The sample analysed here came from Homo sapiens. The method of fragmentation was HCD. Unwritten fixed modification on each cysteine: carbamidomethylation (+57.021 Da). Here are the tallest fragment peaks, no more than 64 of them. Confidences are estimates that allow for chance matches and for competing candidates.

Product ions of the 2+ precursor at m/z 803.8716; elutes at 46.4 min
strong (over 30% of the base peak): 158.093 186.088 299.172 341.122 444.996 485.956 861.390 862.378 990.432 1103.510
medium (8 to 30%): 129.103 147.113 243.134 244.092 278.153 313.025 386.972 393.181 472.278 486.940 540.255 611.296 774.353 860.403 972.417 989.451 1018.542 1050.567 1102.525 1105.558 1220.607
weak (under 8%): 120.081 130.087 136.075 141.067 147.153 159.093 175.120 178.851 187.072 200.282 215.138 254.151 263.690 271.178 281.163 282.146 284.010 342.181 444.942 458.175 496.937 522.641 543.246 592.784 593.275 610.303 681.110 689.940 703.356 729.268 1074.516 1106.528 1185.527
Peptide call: SSKNSLESYAFN(+0.98)MK
Conf.: 90%
Mods: deamidation on N12
Theoretical neutral mass: 1605.7345 Da
Mass error: -3.6 ppm
Intensity explained: 36%
Bonds covered: 9 of 13
Source protein: Heat shock cognate 71 kDa protein (HSPA8, P11142)
Protein positions: 537-550
Taxon: Homo sapiens
Measured neutral mass: 1605.729 Da
Order not fixed by the main ion series: S1-S5
Labelled peaks: {"immonium F": 120.081, "y1-H2O+": 129.103, "y1-NH3+": 130.087, "immonium Y": 136.075, "y1+": 147.113, "y2+": 278.153, "y3+": 393.181, "y4+": 540.255, "y9-H2O++": 543.246, "y5+": 611.296, "y6+": 774.353, "y7+": 861.390, "y8-H2O+": 972.417, "y8+": 990.432, "y9+": 1103.510}